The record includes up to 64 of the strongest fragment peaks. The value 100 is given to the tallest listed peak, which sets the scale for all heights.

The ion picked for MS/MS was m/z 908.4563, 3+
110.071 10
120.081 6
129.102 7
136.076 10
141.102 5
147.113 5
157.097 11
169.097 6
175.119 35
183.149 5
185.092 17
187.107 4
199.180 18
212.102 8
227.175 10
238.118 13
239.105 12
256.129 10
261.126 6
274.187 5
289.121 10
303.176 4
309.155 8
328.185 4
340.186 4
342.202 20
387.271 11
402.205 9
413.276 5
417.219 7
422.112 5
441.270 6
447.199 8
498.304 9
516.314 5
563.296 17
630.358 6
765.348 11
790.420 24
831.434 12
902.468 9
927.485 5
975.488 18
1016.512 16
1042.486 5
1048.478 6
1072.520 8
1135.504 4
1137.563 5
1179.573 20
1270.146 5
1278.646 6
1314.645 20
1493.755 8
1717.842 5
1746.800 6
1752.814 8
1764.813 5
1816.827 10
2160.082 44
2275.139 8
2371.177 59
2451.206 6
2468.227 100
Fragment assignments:
imm. Y 136.076
internal PA-CO 141.102
a2 157.097
internal PA 169.097
y1 175.119
b2 185.092
internal PN 212.102
b3-H2O 238.118
b3 256.129
internal PPN 309.155
y3-NH3 447.199
y4 563.296
y6 765.348
y8 975.488
y20++ 1137.563
y23++ 1270.146
y19 2160.082
y21 2371.177
y22-NH3 2451.206
y22 2468.227
Likeliest peptide: SPAPPNPALRPTYQGSNPISDVW(+31.99)AR, 40%

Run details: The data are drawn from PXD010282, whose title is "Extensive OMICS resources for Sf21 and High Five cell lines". The study's record names Spodoptera frugiperda and Trichoplusia ni. The sample: strain: Sf21; material: cells; extract: tryptic peptides, high pH reversed-phase prefractionated; method: MaxQuant Andromeda peak list, HCD FTMS. Proteins were proteolysed with trypsin. Fragment peaks have been charge-reduced to 1+ wherever their charge could be determined.